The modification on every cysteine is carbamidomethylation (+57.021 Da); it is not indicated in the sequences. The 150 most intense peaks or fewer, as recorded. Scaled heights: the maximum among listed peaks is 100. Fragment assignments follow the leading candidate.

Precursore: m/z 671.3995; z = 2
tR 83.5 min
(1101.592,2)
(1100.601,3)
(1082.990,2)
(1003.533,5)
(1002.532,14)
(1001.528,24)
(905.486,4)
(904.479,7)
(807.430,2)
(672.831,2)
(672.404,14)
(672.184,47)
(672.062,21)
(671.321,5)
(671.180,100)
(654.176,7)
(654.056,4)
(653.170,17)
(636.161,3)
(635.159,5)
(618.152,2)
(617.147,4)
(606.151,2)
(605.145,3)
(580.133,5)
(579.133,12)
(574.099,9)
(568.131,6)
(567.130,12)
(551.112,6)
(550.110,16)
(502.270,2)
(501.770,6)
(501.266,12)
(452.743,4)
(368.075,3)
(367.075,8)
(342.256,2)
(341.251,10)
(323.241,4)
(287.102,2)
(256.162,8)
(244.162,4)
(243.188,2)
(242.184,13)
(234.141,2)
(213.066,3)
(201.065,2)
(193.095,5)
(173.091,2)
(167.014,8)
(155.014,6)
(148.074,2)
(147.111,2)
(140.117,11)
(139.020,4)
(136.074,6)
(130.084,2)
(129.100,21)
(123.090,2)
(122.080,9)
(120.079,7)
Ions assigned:
* 147.111 = y1
* 234.141 = y2
* 807.430 = y7
* 904.479 = y8
* 452.743 = y8²⁺
* 1001.528 = y9
* 501.266 = y9²⁺
* 1100.601 = y10
* 242.184 = b2
* 341.251 = b3
* 129.100 = y1-H2O
* 130.084 = y1-NH3
* 323.241 = b3-H2O
* 120.079 = imm F
* 243.188 = b2+i
* 342.256 = b3+i
* 501.770 = y9²⁺+i
* 502.270 = y9²⁺+2i
* 905.486 = y8+i
* 1002.532 = y9+i
* 1003.533 = y9+2i
Putative peptide: LKVPPALNQFSK 99%
Modified residues: none; Elemental formula: C63H104N16O16; Share of listed intensity explained: 27%; Bonds covered: 6 of 11; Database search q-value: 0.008; Order taken from the database: L1-K2, A6-F10

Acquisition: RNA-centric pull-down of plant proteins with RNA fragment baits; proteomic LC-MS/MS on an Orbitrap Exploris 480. Sample details: organism: Nicotiana benthamiana. The enzyme used for digestion was trypsin. Acquired on Orbitrap Exploris 480 with HCD.